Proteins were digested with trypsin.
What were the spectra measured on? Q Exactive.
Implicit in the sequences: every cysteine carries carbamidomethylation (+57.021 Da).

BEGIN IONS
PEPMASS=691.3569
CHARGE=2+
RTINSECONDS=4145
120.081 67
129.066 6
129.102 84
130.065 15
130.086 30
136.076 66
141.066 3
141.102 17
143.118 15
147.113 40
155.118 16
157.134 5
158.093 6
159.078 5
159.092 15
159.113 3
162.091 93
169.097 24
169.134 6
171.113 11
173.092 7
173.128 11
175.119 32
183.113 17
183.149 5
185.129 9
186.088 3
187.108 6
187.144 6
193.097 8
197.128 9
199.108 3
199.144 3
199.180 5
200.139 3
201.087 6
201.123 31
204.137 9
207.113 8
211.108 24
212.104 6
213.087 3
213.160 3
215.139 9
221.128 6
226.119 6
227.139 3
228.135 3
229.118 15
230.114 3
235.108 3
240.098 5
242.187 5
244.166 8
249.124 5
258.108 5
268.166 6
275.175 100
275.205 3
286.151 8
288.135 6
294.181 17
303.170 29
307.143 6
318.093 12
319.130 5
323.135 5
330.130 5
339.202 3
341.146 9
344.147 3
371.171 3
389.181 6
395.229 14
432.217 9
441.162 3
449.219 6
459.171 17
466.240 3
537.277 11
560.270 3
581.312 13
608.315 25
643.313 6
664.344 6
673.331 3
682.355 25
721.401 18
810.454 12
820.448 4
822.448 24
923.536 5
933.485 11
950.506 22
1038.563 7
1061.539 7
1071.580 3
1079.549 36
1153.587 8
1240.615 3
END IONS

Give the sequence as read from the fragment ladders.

Precursor m/z = 691.3569, charge = 2+, neutral mass = 1380.699 Da.

y ladder from the C-terminus, baseline water + proton = 19.018:
y1 147.113: +128.095 = K
y2 294.181: +147.068 = F
y3 395.229: +101.048 = T
y4 581.312: +186.083 = W
y5 682.355: +101.043 = T
y6 810.454: +128.099 = K
y7 923.536: +113.082 = L/I
y8 1038.563: +115.027 = D
y9 1153.587: +115.024 = D
y10 1240.615: +87.028 = S
The whole peptide (MH+) lies 141.09 above the last y ion, matching V with the terminal +42.01

b-ion series, N-terminus onward, starting at 1.007 (a proton):
b2 229.118: +228.111 = a mass that would fit D + L/I, or E + V, or M + P
b3 344.147: +115.029 = D
b4 459.171: +115.024 = D

The matched peptide reads [+42.0106]-VSDDLKTWTFK and has a calculated mass of 1380.693 Da. Caveat: nothing in these steps tells L from I.

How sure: good
Fragment ions: 120.081 (Imm-F); 129.102 (y1-H2O); 130.086 (y1-NH3); 147.113 (y1); 159.092 (Imm-W); 201.123 (a2); 211.108 (b2-H2O); 229.118 (b2); 294.181 (y2); 318.093 (internal SDD); 344.147 (b3); 371.171 (internal TWT-H2O); 389.181 (internal TWT); 395.229 (y3); 441.162 (b4-H2O); 459.171 (b4); 581.312 (y4); 664.344 (y5-H2O); 682.355 (y5); 810.454 (y6); 923.536 (y7); 1038.563 (y8); 1153.587 (y9); 1240.615 (y10)